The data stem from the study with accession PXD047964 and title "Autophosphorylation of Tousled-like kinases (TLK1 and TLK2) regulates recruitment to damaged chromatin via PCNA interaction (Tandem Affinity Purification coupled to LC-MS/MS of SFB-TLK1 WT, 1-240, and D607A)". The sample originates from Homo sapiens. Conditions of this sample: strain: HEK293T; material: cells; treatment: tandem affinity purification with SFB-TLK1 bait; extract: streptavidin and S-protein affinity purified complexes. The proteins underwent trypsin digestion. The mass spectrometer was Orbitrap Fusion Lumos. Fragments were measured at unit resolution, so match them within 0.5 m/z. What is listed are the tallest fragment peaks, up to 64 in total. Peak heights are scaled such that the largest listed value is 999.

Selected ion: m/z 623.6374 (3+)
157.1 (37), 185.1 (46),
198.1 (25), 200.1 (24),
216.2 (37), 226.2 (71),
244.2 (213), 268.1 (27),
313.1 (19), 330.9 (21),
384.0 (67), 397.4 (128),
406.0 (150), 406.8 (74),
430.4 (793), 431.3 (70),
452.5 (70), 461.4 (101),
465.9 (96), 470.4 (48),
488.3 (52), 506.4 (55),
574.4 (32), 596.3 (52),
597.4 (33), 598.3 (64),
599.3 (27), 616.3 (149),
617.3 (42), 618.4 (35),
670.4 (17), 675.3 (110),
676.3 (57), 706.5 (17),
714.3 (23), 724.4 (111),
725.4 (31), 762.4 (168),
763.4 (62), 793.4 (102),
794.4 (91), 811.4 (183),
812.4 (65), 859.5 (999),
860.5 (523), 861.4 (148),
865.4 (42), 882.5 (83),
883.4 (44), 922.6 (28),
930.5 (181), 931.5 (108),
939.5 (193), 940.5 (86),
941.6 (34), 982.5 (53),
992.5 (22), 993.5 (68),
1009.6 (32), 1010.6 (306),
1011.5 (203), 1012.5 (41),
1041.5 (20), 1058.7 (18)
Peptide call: KPPTAN(+0.98)NSQAPSTNSEPK
ID confidence: toss-up, 55%
Competing matches: KPPTANN(+0.98)SQAPSTNSEPK (long shot, 35%)
Source protein: Serine/threonine-protein kinase tousled-like 1 (TLK1, Q9UKI8)
Residues: 350-367
Annotated peaks, taking the likeliest candidate:
859.5: y8
430.4: y8(2+)
860.5: y8 13C
1010.6: b10
244.2: y2
1011.5: b10 13C
939.5: b9
811.4: b8
930.5: y9
762.4: y7
397.4: b8-H2O(2+)
724.4: b7
675.3: y6
931.5: y9 13C
793.4: b8-H2O
461.4: b9-H2O(2+)
465.9: y9(2+)
940.5: b9 13C
993.5: b10-NH3
812.4: b8 13C
763.4: y7 13C
676.3: y6 13C
470.4: b9(2+)
574.4: y5
725.4: b7 13C
198.1: a2
992.5: b10-H2O
1041.5: y10-NH3
1058.7: y10